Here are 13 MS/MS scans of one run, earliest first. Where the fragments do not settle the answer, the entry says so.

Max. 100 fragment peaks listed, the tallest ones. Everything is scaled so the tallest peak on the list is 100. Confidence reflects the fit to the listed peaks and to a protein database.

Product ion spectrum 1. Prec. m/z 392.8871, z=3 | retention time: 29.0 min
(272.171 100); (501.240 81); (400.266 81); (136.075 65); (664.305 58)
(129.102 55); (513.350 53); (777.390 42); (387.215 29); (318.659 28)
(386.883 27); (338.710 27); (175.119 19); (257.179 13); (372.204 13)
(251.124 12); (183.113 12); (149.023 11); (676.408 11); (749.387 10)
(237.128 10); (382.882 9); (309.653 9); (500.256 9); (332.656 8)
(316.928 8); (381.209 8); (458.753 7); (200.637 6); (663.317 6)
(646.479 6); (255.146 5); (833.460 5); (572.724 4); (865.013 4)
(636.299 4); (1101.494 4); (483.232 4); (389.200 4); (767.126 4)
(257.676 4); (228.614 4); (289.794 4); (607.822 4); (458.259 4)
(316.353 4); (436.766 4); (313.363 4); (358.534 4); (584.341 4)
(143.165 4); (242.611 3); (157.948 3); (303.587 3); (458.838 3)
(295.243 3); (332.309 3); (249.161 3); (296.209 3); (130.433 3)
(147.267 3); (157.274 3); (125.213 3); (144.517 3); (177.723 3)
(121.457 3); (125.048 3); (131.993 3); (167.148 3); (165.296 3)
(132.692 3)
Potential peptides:
#1 SRQQ[Deamidated]YLKPR	very likely
#2 SRQ[Deamidated]QYLKPR	long shot
Same sequence; the site is what is uncertain.
Share of listed intensity explained: 66%
Measured neutral mass: 1175.639 Da
Assignments (first sequence): y1 at 175.119, y2 at 272.171, y3 at 400.266, y3(2+) at 200.637, y4 at 513.350, y4(2+) at 257.179, y5 at 676.408, y5(2+) at 338.710, b4 at 501.240, b4(2+) at 251.124, b5 at 664.305, b5(2+) at 332.656, b6 at 777.390, b6(2+) at 389.200, y2-NH3 at 255.146, b4-H2O at 483.232, b4-NH3(2+) at 242.611, prec-H2O(3+) at 386.883, prec-NH3(3+) at 387.215, imm. Y at 136.075

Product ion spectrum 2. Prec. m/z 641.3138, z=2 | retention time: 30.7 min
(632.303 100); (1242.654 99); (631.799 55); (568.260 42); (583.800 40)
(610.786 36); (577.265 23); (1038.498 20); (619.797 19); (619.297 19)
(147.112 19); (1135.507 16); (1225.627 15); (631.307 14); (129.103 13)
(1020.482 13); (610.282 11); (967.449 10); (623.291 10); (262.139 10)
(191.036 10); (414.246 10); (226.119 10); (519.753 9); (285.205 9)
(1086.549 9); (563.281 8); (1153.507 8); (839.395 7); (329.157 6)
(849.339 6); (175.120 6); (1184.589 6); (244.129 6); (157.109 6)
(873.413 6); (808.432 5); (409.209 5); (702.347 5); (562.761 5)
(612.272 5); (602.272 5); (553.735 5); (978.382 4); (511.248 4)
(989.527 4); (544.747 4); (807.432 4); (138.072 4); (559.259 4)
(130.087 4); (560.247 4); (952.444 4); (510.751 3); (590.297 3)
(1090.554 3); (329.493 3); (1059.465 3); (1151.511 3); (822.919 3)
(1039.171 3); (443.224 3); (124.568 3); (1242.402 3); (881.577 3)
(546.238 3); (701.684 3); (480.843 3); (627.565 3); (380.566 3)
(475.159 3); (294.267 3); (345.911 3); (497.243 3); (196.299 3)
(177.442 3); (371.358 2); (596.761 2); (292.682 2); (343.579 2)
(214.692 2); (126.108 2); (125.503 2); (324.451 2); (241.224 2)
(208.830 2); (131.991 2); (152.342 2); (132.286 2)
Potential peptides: no confident match
Measured neutral mass: 1280.613 Da

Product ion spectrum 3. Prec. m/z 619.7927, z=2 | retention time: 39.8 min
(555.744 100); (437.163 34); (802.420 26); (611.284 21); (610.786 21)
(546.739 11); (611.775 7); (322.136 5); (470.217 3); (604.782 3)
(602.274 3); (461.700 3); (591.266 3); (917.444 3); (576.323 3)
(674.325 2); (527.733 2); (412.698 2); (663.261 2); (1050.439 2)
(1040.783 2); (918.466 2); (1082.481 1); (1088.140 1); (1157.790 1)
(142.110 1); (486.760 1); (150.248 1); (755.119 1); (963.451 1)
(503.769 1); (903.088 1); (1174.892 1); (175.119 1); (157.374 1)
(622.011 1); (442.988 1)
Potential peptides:
#1 LADDPESWRK with a sodium ion in place of a proton (+21.982 Da) (unlocalised)	very likely
Measured neutral mass: 1237.571 Da
Assignments: y4 at 576.323, y6 at 802.420, y7 at 917.444, y8(2+) at 527.733, b3 at 322.136, b4 at 437.163, b6 at 663.261, b9(2+) at 546.739, prec-H2O(2+) at 610.786, prec-NH3(2+) at 611.284

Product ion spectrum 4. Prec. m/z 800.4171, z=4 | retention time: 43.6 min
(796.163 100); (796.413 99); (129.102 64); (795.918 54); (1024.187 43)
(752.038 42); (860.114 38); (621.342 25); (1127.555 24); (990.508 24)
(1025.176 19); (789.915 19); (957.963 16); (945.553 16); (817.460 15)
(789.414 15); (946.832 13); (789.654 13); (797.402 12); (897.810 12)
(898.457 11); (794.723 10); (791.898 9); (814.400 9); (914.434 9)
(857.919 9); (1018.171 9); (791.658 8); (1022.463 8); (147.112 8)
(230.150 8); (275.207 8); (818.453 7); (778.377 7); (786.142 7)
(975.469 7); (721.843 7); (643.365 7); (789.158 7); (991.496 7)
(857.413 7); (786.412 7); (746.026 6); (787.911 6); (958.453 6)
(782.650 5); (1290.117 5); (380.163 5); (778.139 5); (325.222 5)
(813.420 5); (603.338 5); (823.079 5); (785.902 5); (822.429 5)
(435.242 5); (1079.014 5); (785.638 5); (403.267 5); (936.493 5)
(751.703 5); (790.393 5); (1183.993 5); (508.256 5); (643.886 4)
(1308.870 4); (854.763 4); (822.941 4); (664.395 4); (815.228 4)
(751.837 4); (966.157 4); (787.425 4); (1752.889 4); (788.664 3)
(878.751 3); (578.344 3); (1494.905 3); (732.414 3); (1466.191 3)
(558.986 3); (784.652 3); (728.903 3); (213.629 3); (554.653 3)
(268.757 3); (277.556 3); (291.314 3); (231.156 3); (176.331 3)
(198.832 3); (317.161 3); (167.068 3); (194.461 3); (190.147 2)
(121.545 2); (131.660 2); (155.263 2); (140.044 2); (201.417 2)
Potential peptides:
#1 KTMFLPVKPLESNSALN[Deamidated]SQNEHTEVQKK	likely
#2 KTMFLPVKPLESNSALNSQN[Deamidated]EHTEVQKK	long shot
#3 KTMFLPVKPLESNSALNSQ[Deamidated]NEHTEVQKK	long shot
Same sequence; the site is what is uncertain.
Measured neutral mass: 3197.639 Da
Assignments (first sequence): y1 at 147.112, y2 at 275.207, y3 at 403.267, y6 at 732.414, y7(2+) at 435.242, y12(2+) at 721.843, y13(2+) at 778.377, y15(2+) at 857.413, y16(2+) at 914.434, y17(2+) at 957.963, y18(2+) at 1022.463, y19(2+) at 1079.014, y20(2+) at 1127.555, y20(3+) at 752.038, y21(3+) at 794.723, y23(3+) at 860.114, y24(3+) at 897.810, y25(3+) at 946.832, y26(3+) at 990.508, y27(3+) at 1024.187, b2 at 230.150, b4 at 508.256, b5 at 621.342, b7 at 817.460, b8 at 945.553, b10(2+) at 578.344, b15(2+) at 822.429, b17(2+) at 936.493, b22(3+) at 823.079, b26(3+) at 975.469, b27(3+) at 1018.171, y1-H2O at 129.102, b5-H2O at 603.338, b15-H2O(2+) at 813.420, prec-H2O(4+) at 795.918, prec-NH3(4+) at 796.163, PVK internal at 325.222, TMF internal at 380.163, PVKPLE internal at 664.395, prec-NH3(4+)+i at 796.413, y15(2+)+i at 857.919

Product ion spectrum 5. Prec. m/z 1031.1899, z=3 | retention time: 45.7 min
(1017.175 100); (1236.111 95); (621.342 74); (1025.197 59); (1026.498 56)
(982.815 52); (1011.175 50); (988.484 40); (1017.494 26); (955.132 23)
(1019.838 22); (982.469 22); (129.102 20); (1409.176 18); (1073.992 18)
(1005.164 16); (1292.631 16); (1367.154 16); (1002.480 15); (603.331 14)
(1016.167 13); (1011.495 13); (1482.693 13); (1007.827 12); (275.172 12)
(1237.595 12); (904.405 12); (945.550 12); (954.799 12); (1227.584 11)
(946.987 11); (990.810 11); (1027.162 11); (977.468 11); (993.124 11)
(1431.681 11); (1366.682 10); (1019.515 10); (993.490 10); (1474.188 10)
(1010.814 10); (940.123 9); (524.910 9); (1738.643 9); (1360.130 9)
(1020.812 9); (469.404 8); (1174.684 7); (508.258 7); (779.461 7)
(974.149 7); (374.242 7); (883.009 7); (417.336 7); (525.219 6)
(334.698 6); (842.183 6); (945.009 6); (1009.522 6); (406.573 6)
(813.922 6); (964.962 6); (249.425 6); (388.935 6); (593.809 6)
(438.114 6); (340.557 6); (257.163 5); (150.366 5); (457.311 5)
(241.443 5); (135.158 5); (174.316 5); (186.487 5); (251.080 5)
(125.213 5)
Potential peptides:
#1 KTMFLPVKPLESNSALNSQNEHTEVQK and a sodium ion in place of a proton (+21.982 Da), position not fixed by the fragments	toss-up
Measured neutral mass: 3090.548 Da
Assignments: y2 at 275.172, y3 at 374.242, y16(2+) at 904.405, y19(2+) at 1073.992, y22(2+) at 1236.111, y23(2+) at 1292.631, y25(2+) at 1431.681, y25(3+) at 954.799, y26(3+) at 988.484, b4 at 508.258, b5 at 621.342, b8 at 945.550, b25(2+) at 1409.176, y1-H2O at 129.102, y22-NH3(2+) at 1227.584, b5-H2O at 603.331, b15-NH3(2+) at 813.922, prec-H2O(3+) at 1025.197, y25(3+)+i at 955.132

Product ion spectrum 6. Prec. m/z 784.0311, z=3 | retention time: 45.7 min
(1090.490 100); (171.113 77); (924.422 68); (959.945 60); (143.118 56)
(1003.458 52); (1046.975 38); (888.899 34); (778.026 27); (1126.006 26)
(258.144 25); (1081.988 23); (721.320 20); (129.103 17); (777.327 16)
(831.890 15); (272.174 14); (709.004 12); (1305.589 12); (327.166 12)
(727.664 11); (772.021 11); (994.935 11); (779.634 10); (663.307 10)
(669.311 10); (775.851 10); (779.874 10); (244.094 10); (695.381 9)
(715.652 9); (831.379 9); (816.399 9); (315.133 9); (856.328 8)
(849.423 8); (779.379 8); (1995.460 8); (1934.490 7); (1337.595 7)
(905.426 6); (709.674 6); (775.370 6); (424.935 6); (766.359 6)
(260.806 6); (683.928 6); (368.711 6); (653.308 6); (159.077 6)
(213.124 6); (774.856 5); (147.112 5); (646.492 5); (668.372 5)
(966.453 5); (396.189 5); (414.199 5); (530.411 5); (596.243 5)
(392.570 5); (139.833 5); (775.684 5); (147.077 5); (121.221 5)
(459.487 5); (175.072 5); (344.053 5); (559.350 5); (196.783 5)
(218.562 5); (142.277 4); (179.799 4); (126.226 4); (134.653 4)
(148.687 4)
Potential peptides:
#1 VASSSAADNEIVDWKANN[Deamidated]SNEK	toss-up
#2 VASSSAADNEIVDWKAN[Deamidated]NSNEK	long shot
#3 VASSSAADNEIVDWKANNSN[Deamidated]EK	long shot
Same sequence; the site is what is uncertain.
Measured neutral mass: 2349.071 Da
Assignments (first sequence): y1 at 147.112, y7 at 777.327, y8 at 905.426, y11 at 1305.589, y11(2+) at 653.308, y14(2+) at 831.379, y15(2+) at 888.899, y16(2+) at 924.422, y17(2+) at 959.945, y18(2+) at 1003.458, y19(2+) at 1046.975, y20(2+) at 1090.490, y21(2+) at 1126.006, b2 at 171.113, b3 at 258.144, y1-H2O at 129.103, y18-NH3(2+) at 994.935, y20-NH3(2+) at 1081.988, b4-H2O at 327.166, b5-H2O at 414.199, a2 at 143.118, prec-H2O(3+) at 778.026, SS-CO internal at 147.077, AS internal at 159.077, SS internal at 175.072, NE internal at 244.094

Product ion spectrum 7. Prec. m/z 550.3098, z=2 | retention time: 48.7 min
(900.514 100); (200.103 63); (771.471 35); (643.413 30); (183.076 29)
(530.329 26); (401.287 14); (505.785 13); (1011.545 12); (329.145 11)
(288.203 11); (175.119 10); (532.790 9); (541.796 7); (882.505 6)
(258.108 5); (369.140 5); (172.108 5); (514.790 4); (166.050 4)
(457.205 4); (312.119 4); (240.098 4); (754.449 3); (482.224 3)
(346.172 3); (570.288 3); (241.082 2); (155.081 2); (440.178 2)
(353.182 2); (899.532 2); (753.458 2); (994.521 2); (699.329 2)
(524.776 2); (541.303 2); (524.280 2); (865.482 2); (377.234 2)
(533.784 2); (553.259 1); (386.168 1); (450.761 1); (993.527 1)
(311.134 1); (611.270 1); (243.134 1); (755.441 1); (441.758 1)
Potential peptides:
#1 AQQ[Deamidated]QLEILR	near certain
Share of listed intensity explained: 89%
Measured neutral mass: 1098.605 Da
Assignments: y1 at 175.119, y2 at 288.203, y3 at 401.287, y4 at 530.329, y5 at 643.413, y6 at 771.471, y7 at 900.514, y7(2+) at 450.761, y8(2+) at 514.790, b2 at 200.103, b3 at 329.145, b4 at 457.205, b5 at 570.288, b6 at 699.329, y6-H2O at 753.458, y6-NH3 at 754.449, y6-H2O(2+) at 377.234, y7-H2O at 882.505, y7-H2O(2+) at 441.758, y8-NH3 at 1011.545, y8-H2O(2+) at 505.785, b2-NH3 at 183.076, b3-H2O at 311.134, b3-NH3 at 312.119, b4-NH3 at 440.178, b5-NH3 at 553.259, a2 at 172.108, prec-H2O(2+) at 541.303, prec-NH3(2+) at 541.796, LE internal at 243.134, QQ[Deamidated] internal at 258.108, QQ[Deamidated]Q internal at 386.168

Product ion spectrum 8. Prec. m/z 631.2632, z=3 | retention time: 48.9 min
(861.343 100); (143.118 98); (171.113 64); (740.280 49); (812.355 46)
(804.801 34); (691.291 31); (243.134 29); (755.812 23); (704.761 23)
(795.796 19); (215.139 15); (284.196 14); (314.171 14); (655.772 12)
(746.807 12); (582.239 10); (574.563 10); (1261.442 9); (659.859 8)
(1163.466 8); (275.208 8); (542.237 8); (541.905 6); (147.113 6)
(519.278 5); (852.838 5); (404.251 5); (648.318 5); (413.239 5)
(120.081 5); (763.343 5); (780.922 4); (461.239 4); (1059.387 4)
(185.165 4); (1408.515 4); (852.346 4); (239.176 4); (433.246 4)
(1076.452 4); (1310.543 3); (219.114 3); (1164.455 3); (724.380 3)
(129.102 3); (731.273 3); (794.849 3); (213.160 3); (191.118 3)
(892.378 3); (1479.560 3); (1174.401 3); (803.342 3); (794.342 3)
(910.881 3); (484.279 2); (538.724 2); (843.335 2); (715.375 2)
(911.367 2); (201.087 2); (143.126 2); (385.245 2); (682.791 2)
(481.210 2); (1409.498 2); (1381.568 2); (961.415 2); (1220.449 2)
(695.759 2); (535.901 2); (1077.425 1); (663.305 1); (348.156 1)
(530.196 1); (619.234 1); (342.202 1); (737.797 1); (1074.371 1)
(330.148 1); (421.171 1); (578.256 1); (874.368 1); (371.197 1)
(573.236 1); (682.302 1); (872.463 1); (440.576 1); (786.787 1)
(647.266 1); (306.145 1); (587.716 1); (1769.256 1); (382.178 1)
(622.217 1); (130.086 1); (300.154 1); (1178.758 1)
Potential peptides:
#1 AVLEAFSDS[Phospho]EDEDEKK	near certain
Share of listed intensity explained: 87%
Measured neutral mass: 1890.768 Da
Assignments: y1 at 147.113, y2 at 275.208, y3 at 404.251, y4 at 519.278, y5 at 648.318, y6 at 763.343, y6(2+) at 382.178, y8 at 1059.387, y8(2+) at 530.196, y9(2+) at 587.716, y10 at 1261.442, y11 at 1408.515, y11(2+) at 704.761, y12 at 1479.560, y12(2+) at 740.280, y13(2+) at 804.801, y14(2+) at 861.343, y14(3+) at 574.563, y15(2+) at 910.881, b2 at 171.113, b3 at 284.196, b4 at 413.239, b5 at 484.279, y1-H2O at 129.102, y1-NH3 at 130.086, y8-H3PO4 at 961.415, y8-H3PO4(2+) at 481.210, y9-H3PO4(2+) at 538.724, y10-H3PO4 at 1163.466, y10-H3PO4(2+) at 582.239, y10-H2O(2+) at 622.217, y11-H3PO4 at 1310.543, y11-H3PO4(2+) at 655.772, y11-H2O(2+) at 695.759, y12-H3PO4 at 1381.568, y12-H3PO4(2+) at 691.291, y12-H2O(2+) at 731.273, y13-H3PO4(2+) at 755.812, y13-H2O(2+) at 795.796, y14-H3PO4(2+) at 812.355, y14-H2O(2+) at 852.346, y14-NH3(2+) at 852.838, a2 at 143.118, a4 at 385.245, VL-CO internal at 185.165, AF-CO internal at 191.118, EA internal at 201.087, VL internal at 213.160, LE-CO internal at 215.139, AF internal at 219.114, LE internal at 243.134, AFS internal at 306.145, LEA internal at 314.171, VLE internal at 342.202, EAF internal at 348.156, AFSD internal at 421.171, LEAF internal at 461.239, imm. F at 120.081

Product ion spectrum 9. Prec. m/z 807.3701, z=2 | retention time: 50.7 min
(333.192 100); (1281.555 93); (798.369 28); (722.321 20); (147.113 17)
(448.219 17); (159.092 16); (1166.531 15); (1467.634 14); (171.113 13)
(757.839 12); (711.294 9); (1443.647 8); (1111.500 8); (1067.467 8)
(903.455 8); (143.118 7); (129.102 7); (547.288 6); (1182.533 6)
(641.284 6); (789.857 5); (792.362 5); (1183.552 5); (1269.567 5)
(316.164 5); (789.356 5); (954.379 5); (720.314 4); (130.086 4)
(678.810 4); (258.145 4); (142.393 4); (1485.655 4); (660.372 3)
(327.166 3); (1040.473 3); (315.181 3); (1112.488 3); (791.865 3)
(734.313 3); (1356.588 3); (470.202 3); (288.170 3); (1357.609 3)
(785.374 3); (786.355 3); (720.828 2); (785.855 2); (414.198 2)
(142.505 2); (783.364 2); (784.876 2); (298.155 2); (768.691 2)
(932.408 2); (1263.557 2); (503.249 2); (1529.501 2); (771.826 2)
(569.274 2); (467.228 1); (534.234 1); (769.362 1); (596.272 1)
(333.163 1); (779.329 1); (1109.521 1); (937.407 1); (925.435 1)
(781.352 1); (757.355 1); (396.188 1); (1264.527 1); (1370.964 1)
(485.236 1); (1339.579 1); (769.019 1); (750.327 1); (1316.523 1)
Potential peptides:
#1 VASSSAADNEIVDWK + a sodium ion in place of a proton (+21.982 Da) (site open)	very likely
Measured neutral mass: 1612.726 Da
Assignments: y1 at 147.113, y2 at 333.192, y3 at 448.219, y4 at 547.288, y5 at 660.372, y7 at 903.455, y8 at 1040.473, y9 at 1111.500, y10 at 1182.533, y11 at 1269.567, y12(2+) at 678.810, y13 at 1443.647, y13(2+) at 722.321, y14(2+) at 757.839, b2 at 171.113, b3 at 258.145, b6 at 503.249, b8 at 711.294, b10 at 954.379, b11 at 1067.467, b12 at 1166.531, b13 at 1281.555, b14 at 1467.634, y1-H2O at 129.102, y1-NH3 at 130.086, y2-H2O at 315.181, y2-NH3 at 316.164, y12-NH3 at 1339.579, b4-H2O at 327.166, b5-H2O at 414.198, b6-H2O at 485.236, b13-H2O at 1263.557, b13-NH3 at 1264.527, a2 at 143.118, prec-H2O(2+) at 798.369, imm. W at 159.092

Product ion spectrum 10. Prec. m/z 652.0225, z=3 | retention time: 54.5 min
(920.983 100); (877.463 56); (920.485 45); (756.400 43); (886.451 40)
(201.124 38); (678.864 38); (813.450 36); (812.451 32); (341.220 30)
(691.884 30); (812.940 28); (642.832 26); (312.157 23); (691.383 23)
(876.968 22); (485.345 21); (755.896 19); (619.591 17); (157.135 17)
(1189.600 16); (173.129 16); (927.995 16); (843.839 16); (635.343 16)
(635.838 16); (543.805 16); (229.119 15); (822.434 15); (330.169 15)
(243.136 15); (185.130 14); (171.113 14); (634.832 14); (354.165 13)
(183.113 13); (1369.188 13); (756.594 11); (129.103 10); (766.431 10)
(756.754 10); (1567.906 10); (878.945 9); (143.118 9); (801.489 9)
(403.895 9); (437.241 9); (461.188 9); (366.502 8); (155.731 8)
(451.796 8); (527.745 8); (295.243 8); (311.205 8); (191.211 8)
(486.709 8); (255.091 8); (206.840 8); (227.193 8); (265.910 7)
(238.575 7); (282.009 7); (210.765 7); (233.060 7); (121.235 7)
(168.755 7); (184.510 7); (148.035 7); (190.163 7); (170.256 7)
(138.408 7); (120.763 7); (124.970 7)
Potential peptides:
#1 ISELELDANQRPVFPPK picked at isotope +1	very likely
Share of listed intensity explained: 44%
Measured neutral mass: 1953.046 Da (M+1 peak)
Assignments: y3 at 341.220, y3(2+) at 171.113, y11(2+) at 634.832, y12(2+) at 691.383, y13(2+) at 755.896, y14(2+) at 812.451, y15(2+) at 876.968, y16(2+) at 920.485, b2 at 201.124, b3 at 330.169, y1-H2O at 129.103, b2-H2O at 183.113, b3-H2O at 312.157, a2 at 173.129, y12(2+)+i at 691.884, y13(2+)+i at 756.400, y15(2+)+i at 877.463, y16(2+)+i at 920.983

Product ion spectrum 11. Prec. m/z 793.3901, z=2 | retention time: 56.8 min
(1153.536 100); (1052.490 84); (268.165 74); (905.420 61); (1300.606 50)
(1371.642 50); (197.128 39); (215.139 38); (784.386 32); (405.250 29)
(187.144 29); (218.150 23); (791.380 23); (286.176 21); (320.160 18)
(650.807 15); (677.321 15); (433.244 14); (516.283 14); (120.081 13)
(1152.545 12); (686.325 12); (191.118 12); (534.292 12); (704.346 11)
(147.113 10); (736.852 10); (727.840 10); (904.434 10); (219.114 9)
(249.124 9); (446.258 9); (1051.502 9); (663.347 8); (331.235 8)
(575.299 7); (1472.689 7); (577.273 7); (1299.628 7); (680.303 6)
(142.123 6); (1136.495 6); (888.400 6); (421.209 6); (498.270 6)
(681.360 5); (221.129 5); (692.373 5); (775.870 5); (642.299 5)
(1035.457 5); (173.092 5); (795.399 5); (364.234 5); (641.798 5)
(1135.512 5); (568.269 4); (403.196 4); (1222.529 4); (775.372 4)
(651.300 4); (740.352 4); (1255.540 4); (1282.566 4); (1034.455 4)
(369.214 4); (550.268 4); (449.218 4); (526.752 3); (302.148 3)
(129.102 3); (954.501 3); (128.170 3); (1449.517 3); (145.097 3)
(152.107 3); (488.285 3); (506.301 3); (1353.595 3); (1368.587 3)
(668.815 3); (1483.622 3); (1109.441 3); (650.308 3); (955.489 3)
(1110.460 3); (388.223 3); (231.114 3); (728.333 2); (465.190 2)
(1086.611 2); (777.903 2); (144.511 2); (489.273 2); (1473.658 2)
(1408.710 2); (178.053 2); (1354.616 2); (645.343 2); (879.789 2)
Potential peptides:
#1 LTAFTFNSQ[Deamidated]EDIAK	near certain
Share of listed intensity explained: 84%
Measured neutral mass: 1584.766 Da
Assignments: y1 at 147.113, y2 at 218.150, y3 at 331.235, y4 at 446.258, y5 at 575.299, y6 at 704.346, y7 at 791.380, y8 at 905.420, y9 at 1052.490, y9(2+) at 526.752, y10 at 1153.536, y10(2+) at 577.273, y11 at 1300.606, y11(2+) at 650.807, y12 at 1371.642, y12(2+) at 686.325, y13 at 1472.689, y13(2+) at 736.852, b2 at 215.139, b3 at 286.176, b4 at 433.244, b5 at 534.292, b6 at 681.360, b7 at 795.399, b11 at 1255.540, y1-H2O at 129.102, y8-NH3 at 888.400, y9-NH3 at 1035.457, y10-H2O(2+) at 568.269, y11-H2O(2+) at 641.798, y11-NH3(2+) at 642.299, y12-NH3 at 1354.616, y12-H2O(2+) at 677.321, y13-H2O(2+) at 727.840, y13-NH3(2+) at 728.333, b2-H2O at 197.128, b3-H2O at 268.165, b5-H2O at 516.283, b6-H2O at 663.347, a2 at 187.144, a4 at 405.250, a5 at 506.301, prec-H2O(2+) at 784.386, TA-CO internal at 145.097, TA internal at 173.092, AF-CO internal at 191.118, AF internal at 219.114, FT-CO internal at 221.129, FT-H2O internal at 231.114, FT internal at 249.124, TAF-H2O internal at 302.148, TAF internal at 320.160, TAFT internal at 421.209, imm. F at 120.081

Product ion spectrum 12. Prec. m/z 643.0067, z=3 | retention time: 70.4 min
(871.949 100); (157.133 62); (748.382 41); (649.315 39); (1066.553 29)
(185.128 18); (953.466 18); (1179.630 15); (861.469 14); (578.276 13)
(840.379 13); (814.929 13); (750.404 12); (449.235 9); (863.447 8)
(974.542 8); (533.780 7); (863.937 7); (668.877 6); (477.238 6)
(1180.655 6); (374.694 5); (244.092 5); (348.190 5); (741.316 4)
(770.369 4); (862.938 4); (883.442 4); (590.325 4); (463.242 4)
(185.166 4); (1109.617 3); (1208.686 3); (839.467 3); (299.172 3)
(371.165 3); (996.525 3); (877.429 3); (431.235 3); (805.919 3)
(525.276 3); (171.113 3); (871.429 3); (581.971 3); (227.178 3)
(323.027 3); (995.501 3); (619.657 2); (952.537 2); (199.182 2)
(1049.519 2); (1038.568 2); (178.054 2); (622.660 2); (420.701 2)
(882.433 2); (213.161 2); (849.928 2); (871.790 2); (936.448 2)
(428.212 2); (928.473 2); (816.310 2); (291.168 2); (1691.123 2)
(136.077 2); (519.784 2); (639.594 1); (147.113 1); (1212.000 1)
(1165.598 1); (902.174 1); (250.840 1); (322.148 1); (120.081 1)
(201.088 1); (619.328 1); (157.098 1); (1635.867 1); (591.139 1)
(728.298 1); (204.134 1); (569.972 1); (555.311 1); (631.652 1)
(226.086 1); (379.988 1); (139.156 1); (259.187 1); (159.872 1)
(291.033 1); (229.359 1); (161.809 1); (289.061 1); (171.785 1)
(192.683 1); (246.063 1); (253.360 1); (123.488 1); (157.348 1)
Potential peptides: no confident match
Measured neutral mass: 1925.998 Da

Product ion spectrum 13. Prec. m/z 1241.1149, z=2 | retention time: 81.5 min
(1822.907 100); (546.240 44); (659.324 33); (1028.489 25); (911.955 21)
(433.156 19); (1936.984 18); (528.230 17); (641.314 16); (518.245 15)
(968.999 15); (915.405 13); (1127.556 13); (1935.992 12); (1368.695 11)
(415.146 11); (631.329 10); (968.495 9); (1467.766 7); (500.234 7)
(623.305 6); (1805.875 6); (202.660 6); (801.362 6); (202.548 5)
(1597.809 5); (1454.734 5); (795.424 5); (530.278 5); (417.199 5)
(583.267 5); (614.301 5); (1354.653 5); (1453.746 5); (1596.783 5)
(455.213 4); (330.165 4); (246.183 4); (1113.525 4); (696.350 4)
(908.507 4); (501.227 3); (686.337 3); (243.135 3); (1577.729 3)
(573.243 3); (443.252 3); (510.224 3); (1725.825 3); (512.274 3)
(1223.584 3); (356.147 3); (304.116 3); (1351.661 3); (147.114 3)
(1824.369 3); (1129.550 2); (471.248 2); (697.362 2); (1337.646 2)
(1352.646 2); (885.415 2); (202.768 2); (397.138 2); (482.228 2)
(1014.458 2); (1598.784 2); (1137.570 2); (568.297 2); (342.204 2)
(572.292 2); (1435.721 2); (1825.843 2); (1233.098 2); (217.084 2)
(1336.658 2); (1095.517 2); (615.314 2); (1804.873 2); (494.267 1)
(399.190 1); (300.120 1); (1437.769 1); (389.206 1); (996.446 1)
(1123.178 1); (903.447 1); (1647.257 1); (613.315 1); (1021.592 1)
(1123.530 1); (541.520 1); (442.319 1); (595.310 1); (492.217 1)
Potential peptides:
#1 ESTDILPEEVQLVLNDLN[Ammonia-loss]DDVK	likely
Measured neutral mass: 2480.215 Da
Assignments: y1 at 147.114, y2 at 246.183, y5 at 573.243, y6 at 686.337, y7 at 801.362, y8 at 915.405, y9 at 1028.489, y10 at 1127.556, y12 at 1368.695, y13 at 1467.766, y15 at 1725.825, y16 at 1822.907, y16(2+) at 911.955, y17 at 1935.992, y17(2+) at 968.495, b2 at 217.084, b4 at 433.156, b5 at 546.240, b6 at 659.324, b8 at 885.415, b9 at 1014.458, b10 at 1113.525, b12 at 1354.653, b13 at 1453.746, y12-NH3 at 1351.661, y16-H2O at 1804.873, y16-NH3 at 1805.875, y16-NH3(2+) at 903.447, b3-H2O at 300.120, b4-H2O at 415.146, b5-H2O at 528.230, b6-H2O at 641.314, b9-H2O at 996.446, b10-H2O at 1095.517, b11-H2O at 1223.584, b12-H2O at 1336.658, b12-NH3 at 1337.646, b13-H2O at 1435.721, a5 at 518.245, a6 at 631.329, STD internal at 304.116, TDI internal at 330.165, DIL internal at 342.204, PEE internal at 356.147, STDI internal at 417.199, TDIL internal at 443.252, PEEV internal at 455.213, PEEVQ internal at 583.267, y17(2+)+i at 968.999, y17+i at 1936.984

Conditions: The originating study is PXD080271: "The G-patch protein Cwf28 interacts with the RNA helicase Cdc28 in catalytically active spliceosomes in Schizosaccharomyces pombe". The material is from Schizosaccharomyces pombe. The study asks which proteins associate with the essential fission yeast G-patch protein Cwf28, to place it within the spliceosome. Native Cwf28-containing complexes were isolated by tandem affinity purification from a TAP-tagged strain and identified by LC-MS/MS. Two biological replicates were each measured in technical duplicate, with no control pulldown. Sample conditions: strain: h- cwf28-TAP::KanMX4; genotype: Cwf28 C-terminally TAP-tagged; material: tandem affinity purification eluate from cells; treatment: bait: Cwf28-TAP; medium: YE + 5S, 32 °C; extract: tandem affinity purification, tryptic digest. The enzyme used for digestion was trypsin. Spectra from LTQ Orbitrap Elite, fragmentation method HCD.